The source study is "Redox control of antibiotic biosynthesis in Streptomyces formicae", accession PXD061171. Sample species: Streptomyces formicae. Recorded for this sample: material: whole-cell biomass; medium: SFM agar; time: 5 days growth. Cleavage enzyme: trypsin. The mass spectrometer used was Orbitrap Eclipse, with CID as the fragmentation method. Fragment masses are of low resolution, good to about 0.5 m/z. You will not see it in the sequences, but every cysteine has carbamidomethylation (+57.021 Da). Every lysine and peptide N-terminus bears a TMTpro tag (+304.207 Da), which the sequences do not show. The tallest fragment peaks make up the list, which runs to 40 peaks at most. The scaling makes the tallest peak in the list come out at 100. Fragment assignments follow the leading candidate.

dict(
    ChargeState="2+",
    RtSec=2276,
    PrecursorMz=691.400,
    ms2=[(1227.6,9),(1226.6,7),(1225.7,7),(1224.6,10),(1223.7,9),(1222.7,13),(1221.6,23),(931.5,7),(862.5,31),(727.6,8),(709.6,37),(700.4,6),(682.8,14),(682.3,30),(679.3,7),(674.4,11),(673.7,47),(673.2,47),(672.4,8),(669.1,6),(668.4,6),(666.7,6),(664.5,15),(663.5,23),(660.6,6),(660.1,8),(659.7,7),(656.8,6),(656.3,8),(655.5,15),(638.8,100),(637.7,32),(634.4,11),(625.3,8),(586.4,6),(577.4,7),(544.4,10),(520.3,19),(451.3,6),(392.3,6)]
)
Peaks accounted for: 451.3 = y1, 637.7 = y3, 862.5 = y6, 392.3 = b1, 520.3 = b2, 931.5 = b7, 656.3 = b4-18, 727.6 = b5-18, 682.3 = precursor-18(2+)
Peptide call: SQPGAGEK (confidence 95%)
Mods: only the fixed ones
Elemental formula: C47[13C]14H102N12[15N]4O19
Share of listed intensity explained: 23%
Bond coverage: 4 of 7
From protein: non-specific serine/threonine protein kinase (KY5_4098c, A0A291QC80)
Residues: 618-625
Organism: Streptomyces formicae